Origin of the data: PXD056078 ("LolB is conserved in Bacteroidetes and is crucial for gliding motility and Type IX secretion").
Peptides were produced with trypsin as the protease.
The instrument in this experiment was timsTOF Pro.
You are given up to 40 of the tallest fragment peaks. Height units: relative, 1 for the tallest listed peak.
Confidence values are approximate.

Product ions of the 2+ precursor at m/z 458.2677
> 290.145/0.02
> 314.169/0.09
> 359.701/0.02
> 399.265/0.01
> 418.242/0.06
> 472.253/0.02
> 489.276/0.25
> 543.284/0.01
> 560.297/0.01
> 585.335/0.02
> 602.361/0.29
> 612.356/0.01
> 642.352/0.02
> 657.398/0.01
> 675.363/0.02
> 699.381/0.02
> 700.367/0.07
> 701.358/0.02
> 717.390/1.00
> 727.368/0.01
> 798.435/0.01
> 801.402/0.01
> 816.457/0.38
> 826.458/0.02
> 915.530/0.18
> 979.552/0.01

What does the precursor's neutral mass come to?
The m/z less the proton mass (1.00728), all multiplied by 2, is 914.521 Da.

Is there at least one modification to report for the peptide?
No reportable modification.

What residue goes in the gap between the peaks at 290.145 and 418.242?
The distance between the peaks is 128.097, which fits the residue mass of lysine (K), 128.095.

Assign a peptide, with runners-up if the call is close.
VVDIAKDR (0.99)

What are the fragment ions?
y2 = 290.145 | y3 = 418.242 | y4 = 489.276 | y5 = 602.361 | y6 = 717.390 | y7 = 816.457 | b3 = 314.169 | y4-NH3 = 472.253 | y5-NH3 = 585.335 | y6-H2O = 699.381 | y6-NH3 = 700.367 | y7-H2O = 798.435 | parent = 915.530